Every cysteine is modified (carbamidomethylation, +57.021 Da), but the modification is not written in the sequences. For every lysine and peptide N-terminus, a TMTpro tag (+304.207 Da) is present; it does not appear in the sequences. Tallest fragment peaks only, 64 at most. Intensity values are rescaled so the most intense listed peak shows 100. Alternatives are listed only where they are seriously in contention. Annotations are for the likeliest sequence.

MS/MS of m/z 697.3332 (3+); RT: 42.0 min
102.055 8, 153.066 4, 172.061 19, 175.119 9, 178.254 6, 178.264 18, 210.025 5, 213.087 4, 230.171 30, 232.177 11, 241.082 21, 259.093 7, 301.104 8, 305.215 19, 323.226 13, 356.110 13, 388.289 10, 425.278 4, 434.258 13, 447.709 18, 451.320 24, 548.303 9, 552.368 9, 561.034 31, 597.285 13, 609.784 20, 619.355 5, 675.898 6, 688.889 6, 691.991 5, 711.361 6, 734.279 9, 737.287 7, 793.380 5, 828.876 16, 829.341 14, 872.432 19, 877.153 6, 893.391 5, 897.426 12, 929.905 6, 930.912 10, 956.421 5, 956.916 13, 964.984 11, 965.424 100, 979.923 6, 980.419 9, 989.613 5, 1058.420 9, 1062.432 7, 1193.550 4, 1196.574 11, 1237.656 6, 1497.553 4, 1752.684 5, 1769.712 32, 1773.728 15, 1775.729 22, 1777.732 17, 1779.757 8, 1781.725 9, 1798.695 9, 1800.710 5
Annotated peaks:
451.320 → y1 +K
552.368 → y2 +T
872.432 → y4 +CC
1193.550 → y7 +LAD[Cation:Na]
597.285 → y7^2
828.876 → y11^2
434.258 → b1 +E
548.303 → b2 +N
711.361 → b3 +Y
897.426 → b5 +GE
102.055 → imm E
305.215 → cleaved tag
Ranked matches:
#1 ENYGELADCCTK plus a sodium ion in place of a proton (+21.982 Da), site not determined: probable, 90%
Source protein: Albumin (Alb, P07724)
Organism: Mus musculus

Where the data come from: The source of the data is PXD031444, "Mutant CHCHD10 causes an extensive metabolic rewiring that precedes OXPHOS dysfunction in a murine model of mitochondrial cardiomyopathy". The material is from Mus musculus. Experimental condition: material: heart. Cleaved with trypsin. The instrument was Orbitrap Fusion Lumos, and the fragmentation method was HCD.